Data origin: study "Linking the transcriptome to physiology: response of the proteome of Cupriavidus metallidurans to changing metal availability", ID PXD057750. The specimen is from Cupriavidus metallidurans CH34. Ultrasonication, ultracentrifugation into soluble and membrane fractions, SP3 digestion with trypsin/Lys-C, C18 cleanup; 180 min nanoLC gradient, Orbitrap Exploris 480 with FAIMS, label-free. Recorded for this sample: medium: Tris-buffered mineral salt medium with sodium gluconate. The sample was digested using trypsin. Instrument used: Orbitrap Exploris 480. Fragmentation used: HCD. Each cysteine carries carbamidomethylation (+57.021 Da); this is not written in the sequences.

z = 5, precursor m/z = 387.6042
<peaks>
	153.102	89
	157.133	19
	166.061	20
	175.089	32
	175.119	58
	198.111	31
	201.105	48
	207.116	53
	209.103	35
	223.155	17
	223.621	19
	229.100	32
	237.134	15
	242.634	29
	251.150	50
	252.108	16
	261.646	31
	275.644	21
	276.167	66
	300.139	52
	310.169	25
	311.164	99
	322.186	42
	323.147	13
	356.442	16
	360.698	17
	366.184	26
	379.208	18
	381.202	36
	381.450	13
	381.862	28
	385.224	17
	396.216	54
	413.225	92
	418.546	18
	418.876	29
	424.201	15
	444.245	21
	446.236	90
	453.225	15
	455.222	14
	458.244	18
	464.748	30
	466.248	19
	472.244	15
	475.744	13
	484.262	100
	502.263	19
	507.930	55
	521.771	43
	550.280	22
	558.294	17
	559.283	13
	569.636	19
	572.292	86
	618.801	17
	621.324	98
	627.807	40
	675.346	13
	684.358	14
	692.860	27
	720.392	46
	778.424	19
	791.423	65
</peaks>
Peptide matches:
1. PMALHLQTGGHAVHAHTR	0.99
Formula: C83H132N30O22S
Calculated mass: 1932.9853 Da
Cleavages seen: 14 of 17
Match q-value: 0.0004
Measured neutral mass: 1932.985 Da
Residues whose order the peaks leave open: P1-M2, L6-Q7
Ion assignments:
484.262 y4
311.164 y5(2+)
621.324 y5
413.225 b4
572.292 b11(2+)
276.167 y2
791.423 b7
175.119 y1
507.930 b15(3+)
396.216 b7(2+)
207.116 y3(2+)
300.139 b3
251.150 internal LH
201.105 a2
720.392 y6
521.771 y10(2+)
322.186 internal ALH
627.807 y12-NH3(2+)
209.103 internal HA
229.100 b2
198.111 y3-H2O(2+)
464.748 y8(2+)
242.634 y4(2+)
381.862 b11(3+)
692.860 y13(2+)
310.169 y8(3+)
550.280 b5
275.644 b5(2+)
466.248 y4-H2O
379.208 internal HLQ
385.224 a4
360.698 y6(2+)
223.155 internal LH-CO
252.108 internal GGH
237.134 internal VH
453.225 internal MALH
684.358 y13-NH3(2+)
323.147 internal GGHA